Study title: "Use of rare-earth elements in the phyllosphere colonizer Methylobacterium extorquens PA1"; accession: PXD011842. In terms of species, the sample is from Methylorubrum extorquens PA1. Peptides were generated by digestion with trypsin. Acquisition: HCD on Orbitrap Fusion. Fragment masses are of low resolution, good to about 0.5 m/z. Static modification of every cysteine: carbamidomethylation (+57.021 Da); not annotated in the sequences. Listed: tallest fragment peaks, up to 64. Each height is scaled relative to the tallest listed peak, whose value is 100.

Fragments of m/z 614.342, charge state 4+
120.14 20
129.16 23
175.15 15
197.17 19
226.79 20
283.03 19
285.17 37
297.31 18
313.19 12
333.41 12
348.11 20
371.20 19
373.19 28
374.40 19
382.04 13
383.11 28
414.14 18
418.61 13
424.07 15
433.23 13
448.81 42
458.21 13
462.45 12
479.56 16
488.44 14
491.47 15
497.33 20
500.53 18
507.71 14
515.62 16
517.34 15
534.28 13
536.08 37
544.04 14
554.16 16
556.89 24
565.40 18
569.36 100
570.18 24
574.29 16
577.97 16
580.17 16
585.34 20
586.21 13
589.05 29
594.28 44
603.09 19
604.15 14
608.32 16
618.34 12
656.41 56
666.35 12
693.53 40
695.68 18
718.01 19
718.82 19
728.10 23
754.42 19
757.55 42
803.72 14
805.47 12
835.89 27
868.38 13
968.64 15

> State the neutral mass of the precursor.
With 1.00728 as the proton mass, (m/z − 1.00728) × 4 = 2453.339 Da.

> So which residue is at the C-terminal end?
Arginine, written R.

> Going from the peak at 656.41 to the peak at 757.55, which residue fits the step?
The residue mass of threonine (T) is 101.05, which matches the gap of 101.14.

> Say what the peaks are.
175.15 [y1], 285.17 [y5++], 373.19 [y3], 497.33 [b10++], 569.36 [y5], 570.18 [y5 isotope], 594.28 [b6], 656.41 [y6], 666.35 [y12++], 693.53 [b7], 757.55 [y7]

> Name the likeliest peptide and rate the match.
  LGKPVVVATQMLESMITSPVPTR (prob. 0.99)